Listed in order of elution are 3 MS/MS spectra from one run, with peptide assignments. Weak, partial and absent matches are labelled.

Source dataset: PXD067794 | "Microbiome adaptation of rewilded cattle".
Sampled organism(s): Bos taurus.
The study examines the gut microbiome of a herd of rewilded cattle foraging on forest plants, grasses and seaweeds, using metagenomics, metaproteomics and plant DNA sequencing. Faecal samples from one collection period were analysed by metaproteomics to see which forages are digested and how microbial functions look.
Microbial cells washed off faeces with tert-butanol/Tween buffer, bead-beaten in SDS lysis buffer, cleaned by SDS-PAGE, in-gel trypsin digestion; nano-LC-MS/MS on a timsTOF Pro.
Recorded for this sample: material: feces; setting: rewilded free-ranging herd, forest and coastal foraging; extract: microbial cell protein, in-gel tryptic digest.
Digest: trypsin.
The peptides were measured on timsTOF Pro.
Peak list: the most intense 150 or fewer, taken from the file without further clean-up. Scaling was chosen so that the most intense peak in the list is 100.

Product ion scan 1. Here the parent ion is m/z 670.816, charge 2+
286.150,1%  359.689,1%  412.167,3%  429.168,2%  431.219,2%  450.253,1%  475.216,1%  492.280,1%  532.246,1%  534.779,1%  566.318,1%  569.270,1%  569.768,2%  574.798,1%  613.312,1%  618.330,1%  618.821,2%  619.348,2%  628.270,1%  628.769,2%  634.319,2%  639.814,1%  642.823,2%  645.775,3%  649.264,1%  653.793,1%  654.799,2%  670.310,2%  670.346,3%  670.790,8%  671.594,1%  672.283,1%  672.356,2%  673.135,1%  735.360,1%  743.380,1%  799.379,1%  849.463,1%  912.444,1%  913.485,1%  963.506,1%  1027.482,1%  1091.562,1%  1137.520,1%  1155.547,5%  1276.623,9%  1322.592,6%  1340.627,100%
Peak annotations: 450.253: y3 | 613.312: y4 | 799.379: y6 | 1027.482: y8 | 1155.547: y9 | 429.168: b4 | 1137.520: y9-H2O | 569.270: y9-H2O^2 | 569.768: y9-NH3^2 | 286.150: a3 | 1340.627: p
Possible identities:
#1 GQQDLEGYRM[Oxidation]K: good
Calculated monoisotopic mass: 1339.6190 Da | Stretches of unproven order: G1-Q2, E6-G7, R9-K11

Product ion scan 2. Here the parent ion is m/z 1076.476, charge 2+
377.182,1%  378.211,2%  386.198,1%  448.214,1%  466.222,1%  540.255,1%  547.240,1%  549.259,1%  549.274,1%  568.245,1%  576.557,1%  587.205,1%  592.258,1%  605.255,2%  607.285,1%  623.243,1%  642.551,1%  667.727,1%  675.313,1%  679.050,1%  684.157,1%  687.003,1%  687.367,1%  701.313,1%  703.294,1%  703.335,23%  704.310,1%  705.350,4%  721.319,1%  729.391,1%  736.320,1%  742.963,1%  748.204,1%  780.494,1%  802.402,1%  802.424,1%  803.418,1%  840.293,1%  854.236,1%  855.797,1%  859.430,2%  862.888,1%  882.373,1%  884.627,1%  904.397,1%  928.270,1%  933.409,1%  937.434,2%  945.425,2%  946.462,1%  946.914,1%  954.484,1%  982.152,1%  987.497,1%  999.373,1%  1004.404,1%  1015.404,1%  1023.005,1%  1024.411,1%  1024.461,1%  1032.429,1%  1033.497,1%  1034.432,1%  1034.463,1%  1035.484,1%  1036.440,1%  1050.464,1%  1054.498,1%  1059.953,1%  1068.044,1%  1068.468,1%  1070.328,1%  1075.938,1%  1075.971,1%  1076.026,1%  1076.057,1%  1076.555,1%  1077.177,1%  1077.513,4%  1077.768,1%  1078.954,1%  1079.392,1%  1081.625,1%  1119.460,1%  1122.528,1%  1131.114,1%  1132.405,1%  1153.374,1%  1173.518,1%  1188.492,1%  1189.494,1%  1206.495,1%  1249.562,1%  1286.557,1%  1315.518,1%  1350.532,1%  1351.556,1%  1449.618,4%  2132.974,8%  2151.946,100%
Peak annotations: 377.182: y3 | 448.214: y4 | 549.259: y5 | 703.335: y7 | 802.402: y8 | 859.430: y9 | 946.462: y10 | 1033.497: y11 | 1249.562: y13 | 945.425: y18^2 | 540.255: b4 | 1032.429: b8 | 1119.460: b9 | 1206.495: b10 | 1350.532: b12 | 1449.618: b13 | 1015.404: b8-NH3 | 1188.492: b10-H2O | 2151.946: p
Possible identities:
#1 YVYNYEAESSSGVPGTADSR: tentative

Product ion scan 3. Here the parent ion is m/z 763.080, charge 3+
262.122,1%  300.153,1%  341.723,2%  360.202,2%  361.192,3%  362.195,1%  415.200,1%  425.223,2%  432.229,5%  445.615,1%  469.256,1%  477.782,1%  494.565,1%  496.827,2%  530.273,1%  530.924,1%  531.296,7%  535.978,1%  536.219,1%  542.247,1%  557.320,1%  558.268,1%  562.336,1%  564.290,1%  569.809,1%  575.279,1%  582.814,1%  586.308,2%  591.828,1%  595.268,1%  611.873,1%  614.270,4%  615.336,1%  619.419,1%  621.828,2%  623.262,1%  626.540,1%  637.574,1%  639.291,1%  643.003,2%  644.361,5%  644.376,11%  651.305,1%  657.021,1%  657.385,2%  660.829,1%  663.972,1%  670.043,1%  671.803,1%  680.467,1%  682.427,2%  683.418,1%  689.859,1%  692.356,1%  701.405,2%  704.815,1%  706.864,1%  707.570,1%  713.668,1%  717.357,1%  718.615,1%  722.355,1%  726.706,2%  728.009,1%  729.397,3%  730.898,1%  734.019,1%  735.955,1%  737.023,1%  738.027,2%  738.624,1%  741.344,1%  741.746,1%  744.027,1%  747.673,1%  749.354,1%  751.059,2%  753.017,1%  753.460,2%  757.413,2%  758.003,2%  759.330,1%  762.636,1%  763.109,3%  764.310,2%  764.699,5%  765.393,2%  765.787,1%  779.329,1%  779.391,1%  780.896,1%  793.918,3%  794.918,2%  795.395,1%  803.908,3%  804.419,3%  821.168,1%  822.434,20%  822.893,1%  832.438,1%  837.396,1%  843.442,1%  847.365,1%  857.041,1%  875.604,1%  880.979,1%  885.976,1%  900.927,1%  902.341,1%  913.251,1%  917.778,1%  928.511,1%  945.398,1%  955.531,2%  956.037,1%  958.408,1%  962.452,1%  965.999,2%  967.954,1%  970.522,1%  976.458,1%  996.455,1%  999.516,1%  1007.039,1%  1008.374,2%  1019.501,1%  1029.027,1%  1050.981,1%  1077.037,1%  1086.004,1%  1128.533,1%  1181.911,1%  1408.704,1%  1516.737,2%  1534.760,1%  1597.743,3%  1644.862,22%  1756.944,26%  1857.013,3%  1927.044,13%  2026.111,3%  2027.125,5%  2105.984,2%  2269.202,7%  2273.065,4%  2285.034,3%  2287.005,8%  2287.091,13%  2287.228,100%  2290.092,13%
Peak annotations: 682.427: y6 | 341.723: y6^2 | 753.460: y7 | 591.828: y11^2 | 729.397: y13^2 | 793.918: y14^2 | 822.434: y15^2 | 1756.944: y16 | 928.511: y17^2 | 1927.044: y18 | 262.122: b2 | 361.192: b3 | 432.229: b4 | 531.296: b5 | 644.376: b6 | 701.405: b7 | 1534.760: b14 | 2026.111: b19 | 955.531: y18-NH3^2 | 415.200: b4-NH3 | 1516.737: b14-H2O | 741.746: p-CH4SO^3 | 757.413: p-NH3^3 | 2287.228: p | 362.195: b3 iso1 | 956.037: y18-NH3^2 iso1 | 2027.125: b19 iso1
Possible identities:
#1 FNVAVIGEM[Oxidation]KPGFQAPIIPSR: firm
Calculated monoisotopic mass: 2286.2195 Da | Source protein: Solute carrier family 26 member 3 (SLC26A3, F1N207) | Stretches of unproven order: F1-N2, M9-K10, P11-Q14, P16-P19, S20-R21